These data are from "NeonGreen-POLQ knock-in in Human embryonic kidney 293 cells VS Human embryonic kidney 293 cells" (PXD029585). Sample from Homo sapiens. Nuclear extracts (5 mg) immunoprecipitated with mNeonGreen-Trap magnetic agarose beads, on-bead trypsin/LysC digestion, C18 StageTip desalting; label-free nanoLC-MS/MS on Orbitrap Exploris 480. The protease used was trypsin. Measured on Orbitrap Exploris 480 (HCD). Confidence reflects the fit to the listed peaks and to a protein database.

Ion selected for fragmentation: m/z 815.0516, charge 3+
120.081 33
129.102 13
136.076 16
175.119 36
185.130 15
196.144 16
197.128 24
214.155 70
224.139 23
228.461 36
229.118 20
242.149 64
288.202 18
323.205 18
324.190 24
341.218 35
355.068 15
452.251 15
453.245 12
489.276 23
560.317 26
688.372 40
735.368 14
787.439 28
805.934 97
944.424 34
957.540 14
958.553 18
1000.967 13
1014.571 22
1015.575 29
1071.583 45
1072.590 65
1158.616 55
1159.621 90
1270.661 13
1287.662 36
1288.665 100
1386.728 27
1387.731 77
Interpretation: IAEELGMDDFTASNGWLDRFR (90%)
PTMs: none | Theoretical neutral mass: 2442.1274 Da | Intensity explained: 11% | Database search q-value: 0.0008 | Source protein: Major centromere autoantigen B (CENPB, P07199) | Position in protein: 107-127 | Protein's organism: Homo sapiens | Order not fixed by the main ion series: I1-A2, G6-D9, F10-F20
Ion assignments: 175.119: y(1); 944.424: y(16)²⁺; 120.081: imm F; 185.130: b(2); 735.368: y(12)²⁺; 1000.967: y(17)²⁺